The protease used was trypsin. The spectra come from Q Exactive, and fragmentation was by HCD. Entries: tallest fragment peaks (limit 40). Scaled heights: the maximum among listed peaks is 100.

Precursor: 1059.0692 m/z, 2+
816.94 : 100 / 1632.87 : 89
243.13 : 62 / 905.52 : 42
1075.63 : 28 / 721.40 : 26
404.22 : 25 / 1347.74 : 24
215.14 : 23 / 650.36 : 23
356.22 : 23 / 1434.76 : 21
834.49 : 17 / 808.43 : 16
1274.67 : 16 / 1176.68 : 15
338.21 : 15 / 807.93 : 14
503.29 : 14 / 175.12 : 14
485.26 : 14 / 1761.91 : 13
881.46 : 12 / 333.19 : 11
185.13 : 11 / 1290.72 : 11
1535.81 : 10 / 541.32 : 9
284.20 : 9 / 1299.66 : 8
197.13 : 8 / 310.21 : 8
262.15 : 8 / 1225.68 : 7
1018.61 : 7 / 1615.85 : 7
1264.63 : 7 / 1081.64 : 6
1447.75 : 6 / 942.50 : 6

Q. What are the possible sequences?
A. ELIEPTSGNTGIALAFVAASR, 99%

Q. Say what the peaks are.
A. y1 at 175.12, int. IA at 185.13, a2 at 215.14, b2 at 243.13, y2 at 262.15, y3 at 333.19, b3-H2O at 338.21, b3 at 356.22, y4 at 404.22, b4 at 485.26, y5 at 503.29, y6 at 650.36, y7 at 721.40, y17-H2O++ at 807.93, y17-NH3++ at 808.43, y17++ at 816.94, y8 at 834.49, y18++ at 881.46, y9 at 905.52, y10 at 1018.61, y11 at 1075.63, y12 at 1176.68, y13 at 1290.72, y14 at 1347.74, y15 at 1434.76, y16 at 1535.81, y17-NH3 at 1615.85, y17 at 1632.87, y18 at 1761.91

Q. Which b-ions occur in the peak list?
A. b2, b3 and b4.

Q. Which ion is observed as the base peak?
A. At m/z 816.94 the ion is y17++, which denotes the last 17 residues (PTSGNTGIALAFVAASR), charge 2+.

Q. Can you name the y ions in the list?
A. y1, y2, y3, y4, y5, y6, y7, y8, y9, y10, y11, y12, y13, y14, y15, y16, y17 and y18.